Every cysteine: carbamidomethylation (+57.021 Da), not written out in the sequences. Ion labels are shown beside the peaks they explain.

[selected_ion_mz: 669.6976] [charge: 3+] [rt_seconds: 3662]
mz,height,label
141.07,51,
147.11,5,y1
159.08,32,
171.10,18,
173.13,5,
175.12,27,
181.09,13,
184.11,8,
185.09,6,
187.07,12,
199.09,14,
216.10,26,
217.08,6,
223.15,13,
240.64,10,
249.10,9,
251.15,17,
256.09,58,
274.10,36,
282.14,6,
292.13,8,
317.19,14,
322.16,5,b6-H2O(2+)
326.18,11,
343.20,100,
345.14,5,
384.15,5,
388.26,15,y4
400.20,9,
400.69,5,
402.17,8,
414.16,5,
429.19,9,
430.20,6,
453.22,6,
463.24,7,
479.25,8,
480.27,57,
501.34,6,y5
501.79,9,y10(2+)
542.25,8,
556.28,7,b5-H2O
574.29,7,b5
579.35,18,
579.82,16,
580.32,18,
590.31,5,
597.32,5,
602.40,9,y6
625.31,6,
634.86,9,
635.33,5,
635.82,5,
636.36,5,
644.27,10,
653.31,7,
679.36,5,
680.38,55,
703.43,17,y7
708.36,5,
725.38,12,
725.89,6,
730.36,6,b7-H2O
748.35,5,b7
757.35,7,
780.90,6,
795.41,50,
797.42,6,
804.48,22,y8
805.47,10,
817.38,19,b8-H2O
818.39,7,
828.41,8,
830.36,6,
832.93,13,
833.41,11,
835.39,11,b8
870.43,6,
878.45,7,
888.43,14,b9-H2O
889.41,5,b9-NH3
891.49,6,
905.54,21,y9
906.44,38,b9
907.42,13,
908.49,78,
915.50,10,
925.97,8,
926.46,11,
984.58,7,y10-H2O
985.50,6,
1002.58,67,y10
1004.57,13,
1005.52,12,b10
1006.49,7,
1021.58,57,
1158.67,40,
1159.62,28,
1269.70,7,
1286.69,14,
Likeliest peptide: KWTASSSSAVPTTTTLAGLK
Assignment confidence: 99%
Modified residues: none
Chemical formula: C88H147N23O30
Share of listed intensity explained: 20%
Protein: Amino acid ABC transporter, amino acid-binding protein/permease protein (SP_1241, A0A0H2UQ91)
Location: 242-261
Probably mixed in: GTDASQYQHLLDTVHPAR (3+, m/z 670.33): b2 159.08, y1 175.12, b3 274.10, b4 345.14, y4 480.27, y6 680.38, y7 795.41, y8 908.49, y9 1021.58, y11 1286.69

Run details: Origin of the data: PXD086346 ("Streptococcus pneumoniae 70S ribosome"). The origin of the sample is Streptococcus pneumoniae TIGR4. Recorded for this sample: strain: TIGR4; material: purified 70S ribosome; genotype: wild type; extract: in-gel trypsin digest, three gel slices. Cleaved with trypsin. Instrument used: Q Exactive HF.